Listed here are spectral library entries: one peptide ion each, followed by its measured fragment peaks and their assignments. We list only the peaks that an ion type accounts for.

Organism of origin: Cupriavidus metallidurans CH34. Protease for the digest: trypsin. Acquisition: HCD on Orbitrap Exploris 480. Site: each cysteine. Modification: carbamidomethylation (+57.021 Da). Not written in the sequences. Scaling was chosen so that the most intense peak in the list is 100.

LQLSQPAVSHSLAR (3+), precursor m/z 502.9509
169.097 23 int PA
175.119 33 y1
183.112 9 int LS-H2O
201.123 9 int LS
214.154 11 a2
216.098 15 int SQ
225.122 23 b2-NH3
242.150 49 b2
268.166 7 int PAV
446.271 15 y4
469.263 63 y9^2+
524.287 16 y10-H2O^2+
524.783 22 y10-NH3^2+
583.332 16 y5
670.363 49 y6
769.429 21 y7
840.470 19 y8
937.520 100 y9
Conf.: near certain

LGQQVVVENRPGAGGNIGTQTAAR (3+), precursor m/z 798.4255
171.112 6 b2
175.118 7 y1
186.087 8 int GQ
200.139 4 int QV-CO
228.133 4 int QV
257.124 8 int QQ
299.171 18 b3
314.145 11 int GQQ
410.199 4 b4-NH3
413.214 5 int GQQV
427.229 11 b4
498.302 4 a5
509.275 3 b5-NH3
526.298 7 b5
635.825 5 y14^2+
704.368 8 y7
713.882 4 y15^2+
770.900 23 y16^2+
835.422 28 y17^2+
884.956 56 y18^2+
925.977 5 y19-NH3^2+
934.490 100 y19^2+
975.519 3 y20-NH3^2+
984.023 53 y20^2+
1039.542 10 y21-NH3^2+
1045.527 3 y11
1048.057 28 y21^2+
1132.072 4 y23-NH3^2+
1270.647 15 y14
Conf.: near certain

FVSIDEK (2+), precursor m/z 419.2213
102.055 7 immonium E
120.081 100 immonium F
129.102 21 y1-H2O
130.086 6 y1-NH3
147.113 13 y1
173.128 8 int SI-CO
187.107 2 int VS
201.123 7 int SI
219.149 41 a2
245.076 4 int DE
247.142 5 b2
258.144 15 y2-H2O
276.155 15 y2
316.149 8 int SID
373.173 2 y3-H2O
391.181 14 y3
504.264 3 y4
591.298 27 y5
690.368 6 y6
Conf.: near certain